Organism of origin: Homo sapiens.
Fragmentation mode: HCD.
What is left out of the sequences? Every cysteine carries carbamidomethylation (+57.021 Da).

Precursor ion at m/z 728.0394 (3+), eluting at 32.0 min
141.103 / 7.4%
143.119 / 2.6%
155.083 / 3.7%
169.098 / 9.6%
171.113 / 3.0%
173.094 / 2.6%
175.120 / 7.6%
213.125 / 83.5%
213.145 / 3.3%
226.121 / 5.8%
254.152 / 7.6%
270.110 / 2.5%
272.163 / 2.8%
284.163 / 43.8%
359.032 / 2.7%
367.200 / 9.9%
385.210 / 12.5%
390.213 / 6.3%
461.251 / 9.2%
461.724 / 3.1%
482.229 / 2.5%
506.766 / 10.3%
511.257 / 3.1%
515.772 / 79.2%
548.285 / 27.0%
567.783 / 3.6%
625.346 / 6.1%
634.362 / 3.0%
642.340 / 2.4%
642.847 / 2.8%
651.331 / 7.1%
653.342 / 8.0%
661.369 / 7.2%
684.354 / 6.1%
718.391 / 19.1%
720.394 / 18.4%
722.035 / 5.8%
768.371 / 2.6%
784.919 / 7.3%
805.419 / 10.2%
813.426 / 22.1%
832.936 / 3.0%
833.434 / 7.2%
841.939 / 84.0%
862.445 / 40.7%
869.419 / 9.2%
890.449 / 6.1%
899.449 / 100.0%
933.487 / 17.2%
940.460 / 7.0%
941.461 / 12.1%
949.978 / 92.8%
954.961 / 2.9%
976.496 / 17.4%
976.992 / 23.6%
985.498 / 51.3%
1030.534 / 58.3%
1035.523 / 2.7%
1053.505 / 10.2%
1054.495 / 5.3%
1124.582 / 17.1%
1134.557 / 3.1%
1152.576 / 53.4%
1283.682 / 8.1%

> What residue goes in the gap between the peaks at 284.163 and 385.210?
That is a gap of 101.047, so it matches threonine (T) (residue mass 101.048).

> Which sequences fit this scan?
#1 [Acetyl]-AVATDGGERPGVPAGSGLSASQR 0.99

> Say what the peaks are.
141.103 is PA-CO internal, 143.119 is VA-CO internal, 155.083 is PG internal, 169.098 is PA internal, 171.113 is VA internal, 173.094 is AT internal, 175.120 is y1, 213.125 is b2, 226.121 is PAG internal, 254.152 is PGV internal, 272.163 is VAT internal, 284.163 is b3, 367.200 is b4-H2O, 385.210 is b4, 390.213 is y3, 461.251 is y4, 482.229 is b5-H2O, 506.766 is y11-H2O²⁺, 515.772 is y11²⁺, 548.285 is y5, 567.783 is b12-H2O²⁺, 642.340 is y14²⁺, 642.847 is y14²⁺ isotope, 661.369 is y6, 718.391 is y7, 720.394 is y15²⁺, 722.035 is parent-H2O³⁺, 784.919 is y16²⁺, 805.419 is y8, 813.426 is y17²⁺, 832.936 is y18-H2O²⁺, 833.434 is y18-NH3²⁺, 841.939 is y18²⁺, 862.445 is y9, 890.449 is y19-H2O²⁺, 899.449 is y19²⁺, 933.487 is y10, 940.460 is b21²⁺, 941.461 is y20-NH3²⁺, 949.978 is y20²⁺, 976.496 is y21-H2O²⁺, 976.992 is y21-NH3²⁺, 985.498 is y21²⁺, 1030.534 is y11, 1053.505 is b11, 1124.582 is a12, 1134.557 is b12-H2O, 1152.576 is b12, 1283.682 is y14